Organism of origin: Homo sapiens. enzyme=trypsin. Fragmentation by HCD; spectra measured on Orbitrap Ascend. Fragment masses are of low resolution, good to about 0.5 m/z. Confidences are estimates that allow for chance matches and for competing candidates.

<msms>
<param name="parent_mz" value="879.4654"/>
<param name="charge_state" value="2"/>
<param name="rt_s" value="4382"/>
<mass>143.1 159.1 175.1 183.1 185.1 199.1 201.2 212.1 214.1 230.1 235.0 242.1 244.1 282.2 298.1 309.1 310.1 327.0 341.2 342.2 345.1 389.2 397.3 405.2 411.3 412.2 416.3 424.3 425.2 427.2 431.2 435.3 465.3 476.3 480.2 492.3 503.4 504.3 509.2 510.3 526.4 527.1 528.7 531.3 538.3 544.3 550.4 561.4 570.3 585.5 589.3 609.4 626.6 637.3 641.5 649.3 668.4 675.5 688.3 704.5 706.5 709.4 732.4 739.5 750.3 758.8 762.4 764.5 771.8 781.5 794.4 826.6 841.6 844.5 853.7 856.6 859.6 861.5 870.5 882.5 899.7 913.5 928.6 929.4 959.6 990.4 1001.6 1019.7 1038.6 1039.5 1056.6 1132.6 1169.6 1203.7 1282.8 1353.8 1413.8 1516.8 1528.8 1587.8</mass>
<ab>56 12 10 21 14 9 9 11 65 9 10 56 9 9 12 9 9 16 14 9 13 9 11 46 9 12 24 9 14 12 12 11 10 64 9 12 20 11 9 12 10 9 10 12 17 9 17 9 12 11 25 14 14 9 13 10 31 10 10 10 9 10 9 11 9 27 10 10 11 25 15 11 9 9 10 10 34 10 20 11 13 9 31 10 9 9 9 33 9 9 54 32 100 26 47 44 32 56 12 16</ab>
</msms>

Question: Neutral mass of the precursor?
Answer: M = (m/z − 1.00728) × 2 = 1756.916 Da.

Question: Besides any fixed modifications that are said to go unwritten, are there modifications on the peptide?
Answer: Yes, namely carbamidomethylation on C8.

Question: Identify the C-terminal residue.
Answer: Arginine (R)

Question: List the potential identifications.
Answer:
#1 QTDPLALC[Carbamidomethyl]PLVDLFR, near certain, 99%

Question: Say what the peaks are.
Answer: y_1 at 175.1; b_2-H2O at 212.1; b_2 at 230.1; b_3 at 345.1; b_4-H2O at 424.3; b_4-NH3 at 425.2; y_3 at 435.3; y_8++ at 510.3; b_5-NH3 at 538.3; y_4 at 550.4; b_6-NH3 at 609.4; y_5 at 649.3; b_7 at 739.5; y_7 at 859.6; precursor-H2O++ at 870.5; b_8-NH3 at 882.5; y_8 at 1019.7; y_9 at 1132.6; y_10 at 1203.7; y_12 at 1413.8; y_13 at 1528.8

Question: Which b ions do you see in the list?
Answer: b2, b3 and b7.

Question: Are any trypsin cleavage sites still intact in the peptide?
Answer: Zero.

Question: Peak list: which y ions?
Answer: y1, y3, y4, y5, y7, y8, y9, y10, y12 and y13.

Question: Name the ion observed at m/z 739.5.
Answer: The identity of the m/z 739.5 peak is b_7: the first 7 residues (QTDPLAL), charge 1+.